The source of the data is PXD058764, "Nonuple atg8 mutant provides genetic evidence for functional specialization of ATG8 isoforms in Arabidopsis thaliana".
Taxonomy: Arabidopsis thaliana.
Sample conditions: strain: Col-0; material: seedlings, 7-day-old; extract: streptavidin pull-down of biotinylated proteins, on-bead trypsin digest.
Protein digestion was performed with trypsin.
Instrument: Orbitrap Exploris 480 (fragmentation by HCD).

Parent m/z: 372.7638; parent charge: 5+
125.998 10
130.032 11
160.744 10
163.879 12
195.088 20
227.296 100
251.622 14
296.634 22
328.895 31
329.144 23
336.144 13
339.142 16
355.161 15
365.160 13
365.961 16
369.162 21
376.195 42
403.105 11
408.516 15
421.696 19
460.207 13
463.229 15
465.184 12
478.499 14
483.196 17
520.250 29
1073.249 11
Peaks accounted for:
376.195  y4
520.250  y6
369.162  prec-18(5+)
195.088  b2
421.696  y9(2+)
483.196  b6
339.142  b4
463.229  y5
251.622  y6-18(2+)
460.207  internal HGQH
465.184  b6-18
Match: HGSGSGHSSSHGQHGSGSGR
Estimated probability: 0.90
Competing matches: none
PTMs: none
Monoisotopic mass: 1858.7803 Da
Error: +1.2 ppm
Precursor neutral mass: 1858.783 Da